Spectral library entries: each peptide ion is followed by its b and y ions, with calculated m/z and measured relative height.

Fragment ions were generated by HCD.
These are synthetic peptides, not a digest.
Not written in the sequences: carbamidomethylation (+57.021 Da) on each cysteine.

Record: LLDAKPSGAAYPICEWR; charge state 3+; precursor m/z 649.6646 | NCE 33
175.119 = 10 (y1)
227.175 = 9 (b2)
342.202 = 8 (b3)
361.198 = 18 (y2)
413.239 = 7 (b4)
427.243 = 2 (b9++)
430.708 = 30 (y6++)
490.241 = 4 (y3)
541.334 = 3 (b5)
649.361 = 11 (b13++)
650.271 = 44 (y4)
703.830 = 1 (y12++)
763.356 = 22 (y5)
782.441 = 2 (b8)
853.478 = 9 (b9)
860.408 = 100 (y6)
860.909 = 2 (y15++)
917.451 = 1 (y16++)
924.515 = 25 (b10)
1023.472 = 7 (y7)
1087.578 = 5 (b11)
1094.509 = 3 (y8)
1222.567 = 1 (y10)
1406.652 = 8 (y12)

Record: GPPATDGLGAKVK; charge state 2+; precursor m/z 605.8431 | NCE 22
147.113 = 8 (y1)
155.081 = 46 (b2)
246.181 = 8 (y2)
252.134 = 12 (b3)
323.171 = 14 (b4)
424.219 = 8 (b5)
502.335 = 8 (y5)
528.806 = 28 (y11++)
532.790 = 4 (b12++)
539.246 = 20 (b6)
577.332 = 10 (y12++)
615.419 = 2 (y6)
672.440 = 28 (y7)
709.352 = 4 (b8)
787.467 = 16 (y8)
837.410 = 2 (b10)
888.515 = 24 (y9)
959.552 = 12 (y10)
965.505 = 8 (b11)
1056.605 = 100 (y11)
1064.573 = 10 (b12)

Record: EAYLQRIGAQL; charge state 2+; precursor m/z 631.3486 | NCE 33
132.102 = 14 (y1)
201.087 = 49 (b2)
260.160 = 14 (y2)
331.198 = 3 (y3)
364.150 = 35 (b3)
388.219 = 3 (y4)
449.777 = 2 (y8++)
466.253 = 2 (b8++)
477.234 = 3 (b4)
501.303 = 4 (y5)
657.404 = 43 (y6)
761.394 = 22 (b6)
785.463 = 100 (y7)
874.478 = 12 (b7)
898.547 = 73 (y8)
931.500 = 12 (b8)
1002.537 = 25 (b9)
1061.610 = 40 (y9)
1130.595 = 5 (b10)
1132.647 = 2 (y10)

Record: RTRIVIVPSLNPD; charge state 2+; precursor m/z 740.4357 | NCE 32
134.045 = 2 (y1)
231.098 = 66 (y2)
345.140 = 12 (y3)
414.257 = 3 (b3)
419.785 = 8 (b7++)
468.311 = 4 (b8++)
511.827 = 16 (b9++)
568.369 = 24 (b10++)
625.391 = 100 (b11++)
626.410 = 3 (b5)
642.309 = 12 (y6)
673.917 = 12 (b12++)
739.494 = 3 (b6)
741.378 = 7 (y7)
838.562 = 16 (b7)
1135.731 = 6 (b10)
1249.774 = 14 (b11)

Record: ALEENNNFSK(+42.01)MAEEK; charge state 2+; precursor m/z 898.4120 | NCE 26
147.113 = 16 (y1)
185.128 = 56 (b2)
276.155 = 36 (y2)
314.171 = 23 (b3)
405.198 = 38 (y3)
443.214 = 11 (b4)
476.235 = 63 (y4)
557.257 = 9 (b5)
607.276 = 65 (y5)
671.299 = 4 (b6)
677.309 = 8 (y11++)
741.830 = 9 (y12++)
777.381 = 38 (y6)
785.342 = 6 (b7)
806.351 = 14 (y13++)
862.893 = 4 (y14++)
864.413 = 100 (y7)
932.411 = 11 (b8)
1011.482 = 68 (y8)
1019.443 = 3 (b9)
1125.525 = 51 (y9)
1189.548 = 4 (b10)
1239.567 = 47 (y10)
1320.589 = 4 (b11)
1353.610 = 52 (y11)
1391.626 = 3 (b12)
1482.653 = 34 (y12)
1611.696 = 11 (y13)

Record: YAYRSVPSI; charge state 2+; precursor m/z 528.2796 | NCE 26
132.102 = 12 (y1)
219.134 = 6 (y2)
235.108 = 9 (b2)
316.187 = 71 (y3)
370.690 = 6 (b6++)
419.216 = 15 (b7++)
462.732 = 6 (b8++)
554.272 = 2 (b4)
641.304 = 4 (b5)
658.388 = 2 (y6)
740.373 = 100 (b6)
821.452 = 19 (y7)
892.489 = 7 (y8)
924.457 = 23 (b8)